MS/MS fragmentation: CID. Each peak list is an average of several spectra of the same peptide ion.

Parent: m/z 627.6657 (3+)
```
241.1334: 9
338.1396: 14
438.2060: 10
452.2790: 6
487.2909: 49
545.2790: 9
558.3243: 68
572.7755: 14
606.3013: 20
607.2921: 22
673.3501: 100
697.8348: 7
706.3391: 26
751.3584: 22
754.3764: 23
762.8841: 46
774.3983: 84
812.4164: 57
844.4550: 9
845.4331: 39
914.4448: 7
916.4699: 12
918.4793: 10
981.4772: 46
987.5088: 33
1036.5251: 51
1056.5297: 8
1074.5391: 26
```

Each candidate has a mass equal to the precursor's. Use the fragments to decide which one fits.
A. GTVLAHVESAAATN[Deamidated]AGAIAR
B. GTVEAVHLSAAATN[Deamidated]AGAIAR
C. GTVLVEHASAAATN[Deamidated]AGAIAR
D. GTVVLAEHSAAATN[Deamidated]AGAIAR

Answer: D
b and y ions matched to peaks: 11 for A, 11 for B, 12 for C and 14 for D.

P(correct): 0.99
Annotated peaks: 338.1396 internal AEH, 452.2790 b5-H2O, 487.2909 y5, 545.2790 b12-H2O++, 558.3243 y6, 606.3013 y13++, 673.3501 y7, 697.8348 b15++, 706.3391 y15++, 762.8841 y16++, 774.3983 y8, 812.4164 y17++, 845.4331 y9, 916.4699 y10, 987.5088 y11, 1036.5251 b11, 1056.5297 y12-H2O, 1074.5391 y12